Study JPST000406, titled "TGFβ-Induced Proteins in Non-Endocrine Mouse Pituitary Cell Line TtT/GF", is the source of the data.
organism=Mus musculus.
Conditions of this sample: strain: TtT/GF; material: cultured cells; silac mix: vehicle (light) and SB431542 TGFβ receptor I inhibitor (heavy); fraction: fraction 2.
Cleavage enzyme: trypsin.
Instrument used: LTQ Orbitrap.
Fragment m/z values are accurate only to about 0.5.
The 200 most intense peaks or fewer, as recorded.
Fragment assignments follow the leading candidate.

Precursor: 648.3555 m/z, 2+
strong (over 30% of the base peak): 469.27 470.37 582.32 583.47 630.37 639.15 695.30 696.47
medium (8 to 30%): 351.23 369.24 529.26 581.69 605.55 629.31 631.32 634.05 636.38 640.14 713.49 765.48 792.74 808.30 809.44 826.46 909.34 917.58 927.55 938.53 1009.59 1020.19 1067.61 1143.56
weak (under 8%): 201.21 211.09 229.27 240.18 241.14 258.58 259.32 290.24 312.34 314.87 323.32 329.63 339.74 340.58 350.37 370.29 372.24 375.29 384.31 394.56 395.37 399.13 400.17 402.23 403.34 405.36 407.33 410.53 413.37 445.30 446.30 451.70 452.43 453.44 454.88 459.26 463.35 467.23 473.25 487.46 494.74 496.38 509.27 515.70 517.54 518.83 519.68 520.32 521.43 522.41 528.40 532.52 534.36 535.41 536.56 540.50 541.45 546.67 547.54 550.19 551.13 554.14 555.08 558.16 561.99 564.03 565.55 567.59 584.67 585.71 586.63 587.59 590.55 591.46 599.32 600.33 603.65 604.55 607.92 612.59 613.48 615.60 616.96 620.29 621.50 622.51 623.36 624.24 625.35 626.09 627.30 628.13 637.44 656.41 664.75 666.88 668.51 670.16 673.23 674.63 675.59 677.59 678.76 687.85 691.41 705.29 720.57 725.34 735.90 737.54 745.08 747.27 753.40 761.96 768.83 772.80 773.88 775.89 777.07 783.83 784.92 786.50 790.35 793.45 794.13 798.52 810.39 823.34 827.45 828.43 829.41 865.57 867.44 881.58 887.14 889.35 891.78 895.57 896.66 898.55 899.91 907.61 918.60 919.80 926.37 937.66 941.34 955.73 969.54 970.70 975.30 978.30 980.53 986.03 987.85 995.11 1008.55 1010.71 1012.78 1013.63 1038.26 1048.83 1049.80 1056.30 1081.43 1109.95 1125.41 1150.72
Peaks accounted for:
- 240.18: y2+
- 369.24: y3+
- 470.37: y4+
- 583.47: y5+
- 696.47: y6+
- 938.53: y8+
- 1067.61: y9+
- 600.33: b5+
- 713.49: b6+
- 826.46: b7+
- 927.55: b8+
- 1143.56: b10+
- 351.23: y3-H2O+
- 211.09: b2-H2O+
- 469.27: b4-H2O+
- 582.32: b5-H2O+
- 695.30: b6-H2O+
- 459.26: a4+
- 639.15: precursor-H2O++
- 370.29: y3+ 13C
- 827.45: b7+ 13C
Possible sequences:
1) EVEELILTESK(+6) - 99%
Calculated monoisotopic mass: 1294.6963 Da
Precursor error: +0.1 ppm
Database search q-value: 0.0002
Protein match: Apoptosis inhibitor 5 (Api5, O35841)
Residues: 170-180
Taxon: Mus musculus
Neutral mass: 1294.696 Da
Residues the ladder does not order: E1-V2, E4-L5